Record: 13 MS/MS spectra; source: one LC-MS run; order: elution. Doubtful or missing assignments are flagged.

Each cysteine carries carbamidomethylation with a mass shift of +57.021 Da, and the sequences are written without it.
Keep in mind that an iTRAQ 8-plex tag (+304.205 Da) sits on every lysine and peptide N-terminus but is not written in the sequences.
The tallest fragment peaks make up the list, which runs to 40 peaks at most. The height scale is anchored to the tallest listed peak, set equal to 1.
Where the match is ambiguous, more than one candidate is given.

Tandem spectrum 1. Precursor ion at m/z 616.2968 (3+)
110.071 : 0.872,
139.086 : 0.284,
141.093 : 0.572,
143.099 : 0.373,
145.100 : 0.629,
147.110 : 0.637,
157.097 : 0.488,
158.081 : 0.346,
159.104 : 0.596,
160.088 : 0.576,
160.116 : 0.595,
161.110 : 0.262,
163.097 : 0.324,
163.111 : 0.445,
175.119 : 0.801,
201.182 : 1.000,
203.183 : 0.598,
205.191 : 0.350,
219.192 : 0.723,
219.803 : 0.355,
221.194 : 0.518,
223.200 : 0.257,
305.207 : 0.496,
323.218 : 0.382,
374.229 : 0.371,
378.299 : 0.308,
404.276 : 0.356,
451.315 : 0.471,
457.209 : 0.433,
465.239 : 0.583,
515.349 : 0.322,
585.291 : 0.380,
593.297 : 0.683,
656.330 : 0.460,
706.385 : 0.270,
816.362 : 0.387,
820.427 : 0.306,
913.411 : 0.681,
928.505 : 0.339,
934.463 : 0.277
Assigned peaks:
mz,ion
110.071,imm H
175.119,y1
593.297,b2
913.411,y7
465.239,b1
656.330,y5
457.209,y7(2+)
816.362,y6
585.291,y4
820.427,b4
934.463,b5
706.385,b3
Peptide candidates:
  CQINNPCAHICR (prob. 0.99)
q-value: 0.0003
Observed mass: 1845.869 Da

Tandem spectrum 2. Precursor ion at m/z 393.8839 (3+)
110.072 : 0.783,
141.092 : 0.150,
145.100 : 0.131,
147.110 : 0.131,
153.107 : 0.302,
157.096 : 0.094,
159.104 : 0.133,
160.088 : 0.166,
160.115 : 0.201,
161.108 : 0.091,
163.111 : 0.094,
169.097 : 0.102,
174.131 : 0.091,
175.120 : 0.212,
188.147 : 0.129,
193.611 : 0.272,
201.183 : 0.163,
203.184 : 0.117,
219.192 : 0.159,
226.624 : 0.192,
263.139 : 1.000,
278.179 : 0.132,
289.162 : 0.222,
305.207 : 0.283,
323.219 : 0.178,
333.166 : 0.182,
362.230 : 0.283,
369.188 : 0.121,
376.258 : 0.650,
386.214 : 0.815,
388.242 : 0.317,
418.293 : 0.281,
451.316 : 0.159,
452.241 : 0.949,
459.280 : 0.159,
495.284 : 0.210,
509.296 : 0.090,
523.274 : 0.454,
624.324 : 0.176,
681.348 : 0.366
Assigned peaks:
mz,ion
386.214,y4
681.348,b4
362.230,b1
193.611,y4(2+)
289.162,y3
175.120,y1
624.324,b3
369.188,y4-NH3
509.296,b2
Peptide candidates:
  GFDGLPGGR (prob. 0.99)
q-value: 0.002
Protein: Collagen alpha-2(IV) chain (C7M84_014175, A0A423SUA1)
Location: 385-393
Observed mass: 1178.630 Da

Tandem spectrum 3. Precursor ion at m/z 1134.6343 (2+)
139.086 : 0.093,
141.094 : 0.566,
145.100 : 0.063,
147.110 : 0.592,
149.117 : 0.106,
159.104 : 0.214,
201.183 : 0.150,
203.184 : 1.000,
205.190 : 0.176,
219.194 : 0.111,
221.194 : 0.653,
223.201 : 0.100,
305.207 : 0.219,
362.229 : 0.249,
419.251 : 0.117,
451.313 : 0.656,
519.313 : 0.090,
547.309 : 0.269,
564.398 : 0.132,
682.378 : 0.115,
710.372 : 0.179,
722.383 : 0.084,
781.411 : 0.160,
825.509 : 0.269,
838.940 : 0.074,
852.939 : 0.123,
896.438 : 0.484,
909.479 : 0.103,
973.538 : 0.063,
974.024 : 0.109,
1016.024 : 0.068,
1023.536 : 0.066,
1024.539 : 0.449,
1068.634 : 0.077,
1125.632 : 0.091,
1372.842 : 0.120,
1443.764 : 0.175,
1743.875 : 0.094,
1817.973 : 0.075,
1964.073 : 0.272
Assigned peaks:
mz,ion
451.313,y1
896.438,b6
547.309,b3
825.509,y4
362.229,b1
710.372,b4
1443.764,b8
781.411,b5
564.398,y2
852.939,b10(2+)
1372.842,y6
419.251,b2
682.378,a4
909.479,b11(2+)
1125.632,precursor-H2O(2+)
519.313,a3
722.383,b8(2+)
1817.973,b11
Peptide candidates:
  GGQYADKDNFLK (prob. 0.99)
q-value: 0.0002
Observed mass: 2267.254 Da

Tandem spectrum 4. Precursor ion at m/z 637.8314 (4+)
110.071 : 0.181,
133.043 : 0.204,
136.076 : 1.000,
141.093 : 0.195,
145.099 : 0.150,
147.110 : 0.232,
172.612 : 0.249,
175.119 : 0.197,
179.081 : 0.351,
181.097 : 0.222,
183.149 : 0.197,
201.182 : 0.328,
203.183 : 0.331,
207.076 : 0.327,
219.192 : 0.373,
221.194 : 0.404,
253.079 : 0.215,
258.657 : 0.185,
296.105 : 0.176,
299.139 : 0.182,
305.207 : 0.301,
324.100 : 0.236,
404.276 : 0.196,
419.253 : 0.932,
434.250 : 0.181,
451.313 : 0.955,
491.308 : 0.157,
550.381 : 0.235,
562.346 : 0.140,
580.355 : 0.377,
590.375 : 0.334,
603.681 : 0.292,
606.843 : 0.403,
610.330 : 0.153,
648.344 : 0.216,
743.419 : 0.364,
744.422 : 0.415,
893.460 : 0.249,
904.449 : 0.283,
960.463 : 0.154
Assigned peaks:
mz,ion
419.253,b1
175.119,y1
110.071,imm H
960.463,y13(2+)
Peptide candidates:
  NPLAQMEEEKNEHTNR (prob. 0.60)
Observed mass: 2547.296 Da

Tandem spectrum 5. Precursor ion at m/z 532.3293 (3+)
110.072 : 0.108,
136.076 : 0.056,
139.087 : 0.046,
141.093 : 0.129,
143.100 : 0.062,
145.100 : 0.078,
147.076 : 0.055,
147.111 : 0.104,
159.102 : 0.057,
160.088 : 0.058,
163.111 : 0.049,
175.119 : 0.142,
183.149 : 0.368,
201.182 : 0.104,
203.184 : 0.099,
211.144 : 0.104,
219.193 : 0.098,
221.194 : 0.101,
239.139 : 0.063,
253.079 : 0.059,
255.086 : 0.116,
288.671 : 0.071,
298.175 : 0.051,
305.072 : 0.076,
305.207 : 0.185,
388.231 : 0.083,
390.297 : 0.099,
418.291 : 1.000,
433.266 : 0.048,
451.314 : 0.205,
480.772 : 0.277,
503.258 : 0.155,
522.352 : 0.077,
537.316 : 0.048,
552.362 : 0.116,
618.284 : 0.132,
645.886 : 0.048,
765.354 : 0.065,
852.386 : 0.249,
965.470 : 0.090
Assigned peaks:
mz,ion
480.772,b6(2+)
451.314,y1
522.352,y2
288.671,b2(2+)
537.316,b7(2+)
Peptide candidates:
  RDLVGDLAK (prob. 0.90)
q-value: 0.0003
Observed mass: 1593.966 Da

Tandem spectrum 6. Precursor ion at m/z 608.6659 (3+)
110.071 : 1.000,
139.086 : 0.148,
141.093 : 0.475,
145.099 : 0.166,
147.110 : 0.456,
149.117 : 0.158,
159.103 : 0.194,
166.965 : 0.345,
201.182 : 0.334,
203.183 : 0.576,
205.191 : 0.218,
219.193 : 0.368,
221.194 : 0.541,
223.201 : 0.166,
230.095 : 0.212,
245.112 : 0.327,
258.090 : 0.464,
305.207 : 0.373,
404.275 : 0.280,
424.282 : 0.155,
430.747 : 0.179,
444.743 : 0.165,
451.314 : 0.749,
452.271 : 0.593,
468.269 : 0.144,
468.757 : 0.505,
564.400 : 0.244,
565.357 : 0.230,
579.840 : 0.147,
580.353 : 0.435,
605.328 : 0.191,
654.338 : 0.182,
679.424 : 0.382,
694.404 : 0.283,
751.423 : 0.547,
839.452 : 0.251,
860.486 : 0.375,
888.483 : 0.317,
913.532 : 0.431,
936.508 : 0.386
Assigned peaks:
mz,ion
110.071,imm H
451.314,y1
751.423,b4
468.757,y5(2+)
580.353,y2
936.508,y5
679.424,y3
860.486,a5
888.483,b5
694.404,b3
839.452,y4
565.357,b2
444.743,b5(2+)
424.282,a1
Peptide candidates:
  FLEGHPCVEK (prob. 0.99)
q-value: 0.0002
Protein: cystathionine gamma-lyase (C7M84_006448, A0A423TEZ4)
Location: 275-284
Observed mass: 1822.976 Da

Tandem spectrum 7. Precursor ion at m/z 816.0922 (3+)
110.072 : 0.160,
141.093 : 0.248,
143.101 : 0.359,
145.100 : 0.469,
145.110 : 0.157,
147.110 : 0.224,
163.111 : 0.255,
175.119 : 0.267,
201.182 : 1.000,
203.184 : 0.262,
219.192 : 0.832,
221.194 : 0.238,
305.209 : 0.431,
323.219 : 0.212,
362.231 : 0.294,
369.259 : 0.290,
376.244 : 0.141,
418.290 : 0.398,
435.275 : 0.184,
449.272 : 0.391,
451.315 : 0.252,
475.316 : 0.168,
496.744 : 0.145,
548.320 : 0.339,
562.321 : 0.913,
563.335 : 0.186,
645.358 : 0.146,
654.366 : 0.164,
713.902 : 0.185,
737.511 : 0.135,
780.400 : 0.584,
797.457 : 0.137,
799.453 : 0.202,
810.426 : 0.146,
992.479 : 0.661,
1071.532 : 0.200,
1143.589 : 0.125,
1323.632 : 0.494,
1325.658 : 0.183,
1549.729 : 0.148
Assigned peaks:
mz,ion
562.321,b4(2+)
992.479,y9
780.400,y7
1323.632,y12
449.272,b2(2+)
369.259,b1(2+)
175.119,y1
654.366,b6(2+)
1549.729,y14
645.358,b6-H2O(2+)
496.744,y9(2+)
737.511,b1
Peptide candidates:
  KCPEPSFPDAQASFTR (prob. 0.90)
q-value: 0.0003
Protein: Putative fibrillin-1 (C7M84_010259, A0A423T4J2)
Observed mass: 2445.255 Da

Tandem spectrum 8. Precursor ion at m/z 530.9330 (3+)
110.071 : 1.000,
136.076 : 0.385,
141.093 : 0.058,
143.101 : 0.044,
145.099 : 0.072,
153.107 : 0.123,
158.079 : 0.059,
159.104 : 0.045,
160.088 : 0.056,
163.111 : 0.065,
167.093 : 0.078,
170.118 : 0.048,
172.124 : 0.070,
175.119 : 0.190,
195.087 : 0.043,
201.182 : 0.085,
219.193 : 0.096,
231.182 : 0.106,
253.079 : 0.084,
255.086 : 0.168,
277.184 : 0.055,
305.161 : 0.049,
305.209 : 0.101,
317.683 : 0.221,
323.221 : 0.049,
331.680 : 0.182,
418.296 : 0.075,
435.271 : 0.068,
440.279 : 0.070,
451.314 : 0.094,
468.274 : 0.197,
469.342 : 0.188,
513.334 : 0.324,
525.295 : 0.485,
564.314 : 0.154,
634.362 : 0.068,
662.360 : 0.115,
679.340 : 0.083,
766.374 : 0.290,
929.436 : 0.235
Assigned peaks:
mz,ion
110.071,imm H
525.295,b2
136.076,imm Y
766.374,y6
929.436,y7
468.274,b1
175.119,y1
331.680,b3(2+)
564.314,y4
662.360,b3
679.340,y5
167.093,int GH-CO
440.279,a1
634.362,a3
435.271,y3
305.161,y2-NH3
195.087,int GH
Peptide candidates:
  YGHYSDEIFR (prob. 0.99)
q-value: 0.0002
Protein: DUF885 domain-containing protein (C7M84_006195, A0A423TFI1)
Location: 523-532
Observed mass: 1589.777 Da

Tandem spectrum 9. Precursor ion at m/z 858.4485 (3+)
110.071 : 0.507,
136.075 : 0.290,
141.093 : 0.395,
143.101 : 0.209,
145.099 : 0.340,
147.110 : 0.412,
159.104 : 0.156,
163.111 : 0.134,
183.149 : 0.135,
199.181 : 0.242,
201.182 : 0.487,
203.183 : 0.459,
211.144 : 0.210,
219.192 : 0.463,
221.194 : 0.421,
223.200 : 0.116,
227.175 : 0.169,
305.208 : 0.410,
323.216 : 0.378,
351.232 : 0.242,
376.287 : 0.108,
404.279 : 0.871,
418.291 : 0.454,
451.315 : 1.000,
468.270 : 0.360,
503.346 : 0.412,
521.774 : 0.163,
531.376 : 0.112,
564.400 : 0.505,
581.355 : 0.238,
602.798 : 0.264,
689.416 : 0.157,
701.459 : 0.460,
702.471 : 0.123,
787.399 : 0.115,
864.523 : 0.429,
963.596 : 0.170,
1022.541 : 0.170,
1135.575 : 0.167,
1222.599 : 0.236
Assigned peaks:
mz,ion
451.315,y1
404.279,b1
110.071,imm H
564.400,y2
701.459,y3
864.523,y4
503.346,b2
136.075,imm Y
351.232,y3(2+)
1222.599,b10
963.596,y5
689.416,b4
376.287,a1
Peptide candidates:
  VVGEGSGCTAMEQVYHIK (prob. 0.99)
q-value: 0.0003
Protein: LIM zinc-binding domain-containing protein (C7M84_015033, A0A423SRT5)
Location: 97-114
Observed mass: 2572.324 Da

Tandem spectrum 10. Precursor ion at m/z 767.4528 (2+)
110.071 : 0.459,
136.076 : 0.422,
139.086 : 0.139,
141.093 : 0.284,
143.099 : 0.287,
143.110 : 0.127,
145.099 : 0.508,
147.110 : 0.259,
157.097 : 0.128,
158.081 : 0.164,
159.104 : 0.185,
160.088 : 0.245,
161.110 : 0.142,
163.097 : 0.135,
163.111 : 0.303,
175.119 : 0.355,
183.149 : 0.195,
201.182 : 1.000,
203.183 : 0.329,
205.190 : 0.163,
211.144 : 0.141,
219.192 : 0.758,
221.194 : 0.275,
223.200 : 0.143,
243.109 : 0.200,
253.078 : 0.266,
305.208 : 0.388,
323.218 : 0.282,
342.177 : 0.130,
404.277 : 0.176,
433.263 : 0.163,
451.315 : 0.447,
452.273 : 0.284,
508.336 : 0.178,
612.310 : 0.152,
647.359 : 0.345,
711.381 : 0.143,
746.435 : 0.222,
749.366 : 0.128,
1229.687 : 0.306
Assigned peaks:
mz,ion
451.315,y1
452.273,b1
508.336,y2
612.310,b2
711.381,b3
Peptide candidates:
  FCVTLTGK (prob. 0.90)
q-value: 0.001
Observed mass: 1532.891 Da

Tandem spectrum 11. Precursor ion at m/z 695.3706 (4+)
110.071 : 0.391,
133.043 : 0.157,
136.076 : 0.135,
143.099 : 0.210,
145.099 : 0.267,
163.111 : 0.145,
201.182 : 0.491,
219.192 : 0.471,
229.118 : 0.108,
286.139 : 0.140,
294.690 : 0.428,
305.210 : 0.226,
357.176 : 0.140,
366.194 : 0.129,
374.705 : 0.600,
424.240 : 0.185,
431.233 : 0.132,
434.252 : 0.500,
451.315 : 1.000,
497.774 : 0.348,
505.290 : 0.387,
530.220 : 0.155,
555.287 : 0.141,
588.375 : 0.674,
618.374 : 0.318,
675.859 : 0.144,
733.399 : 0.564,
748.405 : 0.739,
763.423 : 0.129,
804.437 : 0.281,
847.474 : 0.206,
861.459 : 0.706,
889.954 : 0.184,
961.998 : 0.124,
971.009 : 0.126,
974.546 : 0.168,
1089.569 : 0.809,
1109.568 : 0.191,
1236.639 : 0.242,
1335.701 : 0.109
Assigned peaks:
mz,ion
861.459,y12-H2O(2+)
804.437,y11-NH3(2+)
136.076,imm Y
763.423,y10(2+)
Peptide candidates:
  YQSQVEDVPIMIGDKEYR (prob. 0.60)
  EADKYPDLGYDHQWK with an M+1 precursor (prob. 0.05)
Observed mass: 2777.453 Da
Likely also present: EAIDAGIDFVCHK, 3+, precursor 695.04. Ions: y1 451.315, b2 505.290, y2 588.375, b3 618.374, b4 733.399, y3 748.405, y4 847.474, b7 974.546, b8 1089.569, y6 1109.568, b9 1236.639

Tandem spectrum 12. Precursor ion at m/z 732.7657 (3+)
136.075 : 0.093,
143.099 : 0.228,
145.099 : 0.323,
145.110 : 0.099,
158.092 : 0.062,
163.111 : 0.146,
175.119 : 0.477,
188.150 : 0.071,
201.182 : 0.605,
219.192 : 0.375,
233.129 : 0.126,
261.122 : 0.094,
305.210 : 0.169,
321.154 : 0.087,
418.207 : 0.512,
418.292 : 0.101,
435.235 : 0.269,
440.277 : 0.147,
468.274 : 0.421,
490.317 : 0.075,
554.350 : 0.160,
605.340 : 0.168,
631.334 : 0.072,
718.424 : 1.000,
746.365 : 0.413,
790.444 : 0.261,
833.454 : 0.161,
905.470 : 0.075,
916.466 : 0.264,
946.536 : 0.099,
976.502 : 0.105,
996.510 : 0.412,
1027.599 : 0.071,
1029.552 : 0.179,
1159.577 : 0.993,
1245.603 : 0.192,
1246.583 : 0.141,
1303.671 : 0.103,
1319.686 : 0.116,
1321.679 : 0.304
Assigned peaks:
mz,ion
175.119,y1
790.444,y8
305.210,whole tag
554.350,b4(2+)
976.502,y10
418.292,b1
490.317,b3(2+)
905.470,y9
158.092,y1-NH3
Peptide candidates:
  LKEQIADGLSSGLTR (prob. 0.90)
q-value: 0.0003
Protein: MICOS complex subunit MIC60 (C7M84_014156, A0A423SUD5)
Location: 315-329
Observed mass: 2195.275 Da
Likely also present: YYDLGLPYR, 2+, precursor 732.40. Ions: y3 435.235, y5 605.340, b2 631.334, y6 718.424, b3 746.365, y7 833.454, b5 916.466, y8 996.510, b6 1029.552

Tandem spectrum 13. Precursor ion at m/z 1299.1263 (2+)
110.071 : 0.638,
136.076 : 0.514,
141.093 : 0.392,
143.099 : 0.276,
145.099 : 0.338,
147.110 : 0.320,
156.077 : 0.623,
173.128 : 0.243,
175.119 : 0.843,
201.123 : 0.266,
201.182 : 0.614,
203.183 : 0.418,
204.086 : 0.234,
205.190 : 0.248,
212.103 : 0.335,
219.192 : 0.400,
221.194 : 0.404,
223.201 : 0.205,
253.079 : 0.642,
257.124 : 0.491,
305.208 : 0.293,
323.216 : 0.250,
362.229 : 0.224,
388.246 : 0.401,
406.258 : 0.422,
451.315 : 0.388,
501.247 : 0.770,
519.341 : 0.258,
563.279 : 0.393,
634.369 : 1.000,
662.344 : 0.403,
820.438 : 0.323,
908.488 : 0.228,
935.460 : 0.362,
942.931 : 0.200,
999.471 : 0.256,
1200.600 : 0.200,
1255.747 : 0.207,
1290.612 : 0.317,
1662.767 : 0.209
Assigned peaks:
mz,ion
634.369,b3
175.119,y1
136.076,imm Y
406.258,b1
662.344,y6
563.279,y5
935.460,b6
820.438,b5
1290.612,precursor-NH3(2+)
519.341,b2
908.488,y8
1662.767,y14
1200.600,y10
Peptide candidates:
  TLDADDNNAYYEFVVTATDR (prob. 0.99)
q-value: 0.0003
Protein: Cj-cadherin (C7M84_005469, A0A3R7SUQ8)
Location: 293-312
Observed mass: 2596.238 Da

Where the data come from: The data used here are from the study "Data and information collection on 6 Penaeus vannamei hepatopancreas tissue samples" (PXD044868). The sample material stems from Penaeus vannamei. Sample details: material: hepatopancreas; treatment: white spot syndrome virus infection; time: 12 h post infection. Protease for the digest: trypsin. Instrument used: Q Exactive HF.